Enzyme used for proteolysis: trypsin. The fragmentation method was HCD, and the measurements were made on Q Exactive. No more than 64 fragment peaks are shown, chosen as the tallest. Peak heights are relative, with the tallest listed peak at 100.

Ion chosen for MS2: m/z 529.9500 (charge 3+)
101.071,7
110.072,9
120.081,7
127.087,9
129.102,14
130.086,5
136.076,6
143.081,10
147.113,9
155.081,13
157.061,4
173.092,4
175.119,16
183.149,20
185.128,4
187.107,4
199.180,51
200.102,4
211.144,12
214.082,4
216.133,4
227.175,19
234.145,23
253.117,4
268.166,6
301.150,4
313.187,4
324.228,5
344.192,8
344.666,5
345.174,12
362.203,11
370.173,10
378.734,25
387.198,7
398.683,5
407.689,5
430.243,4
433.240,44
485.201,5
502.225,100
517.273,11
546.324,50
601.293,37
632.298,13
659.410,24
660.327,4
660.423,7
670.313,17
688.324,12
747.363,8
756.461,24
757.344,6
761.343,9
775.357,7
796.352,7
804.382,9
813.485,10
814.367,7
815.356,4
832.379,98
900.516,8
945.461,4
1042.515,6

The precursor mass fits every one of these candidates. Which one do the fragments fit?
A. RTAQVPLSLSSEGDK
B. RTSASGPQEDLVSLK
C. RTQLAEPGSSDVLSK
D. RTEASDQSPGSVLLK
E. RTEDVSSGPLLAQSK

Selected: E, RTEDVSSGPLLAQSK. Ion matches (b and y): 1 for A, 1 for B, 2 for C, 2 for D and 19 for E.

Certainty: confident, 99%
What each peak is: 101.071 Imm-Q, 127.087 int(GP-CO), 129.102 y1-H2O, 130.086 y1-NH3, 147.113 y1, 155.081 int(GP), 173.092 y3-NH3++, 183.149 int(PL-CO), 185.128 int(LA), 187.107 int(VS), 199.180 int(LL-CO), 200.102 int(AQ), 211.144 int(PL), 216.133 y2-H2O, 227.175 int(LL), 234.145 y2, 268.166 int(GPL), 301.150 b5++, 313.187 int(LAQ), 324.228 int(PLL), 344.192 y3-H2O, 344.666 b6++, 345.174 y3-NH3, 362.203 y3, 370.173 b3-NH3, 378.734 y7++, 387.198 b3, 407.689 b8-H2O++, 433.240 y4, 485.201 b4-NH3, 502.225 b4, 546.324 y5, 601.293 b5, 659.410 y6, 660.327 a6, 670.313 b6-H2O, 688.324 b6, 747.363 a7, 756.461 y7, 757.344 b7-H2O, 775.357 b7, 804.382 a8, 813.485 y8, 814.367 b8-H2O, 815.356 b8-NH3, 832.379 b8, 900.516 y9, 1042.515 b10